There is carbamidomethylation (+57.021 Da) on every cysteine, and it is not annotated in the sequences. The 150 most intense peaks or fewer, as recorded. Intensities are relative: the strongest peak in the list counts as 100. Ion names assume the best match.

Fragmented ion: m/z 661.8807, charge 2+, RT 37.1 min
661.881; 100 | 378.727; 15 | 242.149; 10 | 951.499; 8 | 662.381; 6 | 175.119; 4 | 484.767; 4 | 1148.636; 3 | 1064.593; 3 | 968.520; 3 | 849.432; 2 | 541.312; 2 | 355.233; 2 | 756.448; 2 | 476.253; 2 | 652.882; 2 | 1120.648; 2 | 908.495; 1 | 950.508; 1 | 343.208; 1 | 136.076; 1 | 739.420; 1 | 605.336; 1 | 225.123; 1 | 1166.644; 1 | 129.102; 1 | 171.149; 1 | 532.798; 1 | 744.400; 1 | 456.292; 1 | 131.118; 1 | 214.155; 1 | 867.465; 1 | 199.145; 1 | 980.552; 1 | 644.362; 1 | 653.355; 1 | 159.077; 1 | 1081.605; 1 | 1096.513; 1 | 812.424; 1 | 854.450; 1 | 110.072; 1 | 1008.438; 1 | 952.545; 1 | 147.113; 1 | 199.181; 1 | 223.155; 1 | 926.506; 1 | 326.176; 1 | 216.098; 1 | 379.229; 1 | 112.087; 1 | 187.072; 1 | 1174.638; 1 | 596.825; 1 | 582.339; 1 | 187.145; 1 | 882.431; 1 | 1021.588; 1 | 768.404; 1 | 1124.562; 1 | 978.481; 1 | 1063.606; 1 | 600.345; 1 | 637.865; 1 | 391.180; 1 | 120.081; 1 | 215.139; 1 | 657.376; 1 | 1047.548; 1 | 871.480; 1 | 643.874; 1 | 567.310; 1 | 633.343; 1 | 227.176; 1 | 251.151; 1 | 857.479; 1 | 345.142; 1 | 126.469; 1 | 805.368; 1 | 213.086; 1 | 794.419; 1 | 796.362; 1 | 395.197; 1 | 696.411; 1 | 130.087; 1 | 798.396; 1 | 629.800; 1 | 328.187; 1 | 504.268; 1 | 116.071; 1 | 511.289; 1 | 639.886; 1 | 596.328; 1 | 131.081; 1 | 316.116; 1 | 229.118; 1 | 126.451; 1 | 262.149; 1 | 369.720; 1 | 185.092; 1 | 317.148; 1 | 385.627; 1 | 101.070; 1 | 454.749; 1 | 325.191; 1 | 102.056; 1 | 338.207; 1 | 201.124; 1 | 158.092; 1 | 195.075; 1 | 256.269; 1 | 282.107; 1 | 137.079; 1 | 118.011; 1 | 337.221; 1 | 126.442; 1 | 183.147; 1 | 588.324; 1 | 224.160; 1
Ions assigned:
175.119 → y1 +R
343.208 → y3 +PA
456.292 → y4 +L
756.448 → y7 +GSR
378.727 → y7²⁺
871.480 → y8 +D
968.520 → y9 +P
484.767 → y9²⁺
1081.605 → y10 +L
541.312 → y10²⁺
605.336 → y11²⁺ +Q
242.149 → b2 +IQ
355.233 → b3 +L
567.310 → b5 +PD
867.465 → b8 +GSR
980.552 → b9 +L
1148.636 → b11 +PA
158.092 → y1-NH3
739.420 → y7-NH3
369.720 → y7-H2O²⁺
854.450 → y8-NH3
950.508 → y9-H2O
951.499 → y9-NH3
476.253 → y9-NH3²⁺
1063.606 → y10-H2O
1064.593 → y10-NH3
532.798 → y10-NH3²⁺
596.328 → y11-H2O²⁺
596.825 → y11-NH3²⁺
225.123 → b2-NH3
337.221 → b3-H2O
338.207 → b3-NH3
214.155 → a2
1120.648 → a11
652.882 → precursor-H2O²⁺
661.881 → precursor²⁺
185.092 → internal PD-CO
213.086 → internal PD
101.070 → immonium Q
112.087 → immonium R-NH3
379.229 → y7²⁺ M+1
662.381 → precursor²⁺ M+1
Putative peptide: IQLPDGSRLPAR (prob. 0.99)
PTMs: none
Formula: C57H99N19O17
Intensity explained: 86%
Backbone bonds with an ion: 8 of 11
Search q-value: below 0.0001
Source protein: UBX domain-containing protein 1 (SMACR_03176, A0A8S8ZYP6)
Organism: Sordaria macrospora
Likely also present: TGGEEPFTIEDK (2+), giving y1 147.113, b2 159.077, b3 216.098, b4 345.142, y3 391.180, y4 504.268, y7 849.432, y8 978.481

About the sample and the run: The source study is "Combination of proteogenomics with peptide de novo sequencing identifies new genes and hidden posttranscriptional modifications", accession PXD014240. Sample from Sordaria macrospora. Sample conditions: strain: R19027 (wild type); genotype: wild type; genome: PRJNA391581; material: mycelium; time: 7 days; medium: BMM liquid medium; method: trypsin digestion, pH 8. Digest: trypsin.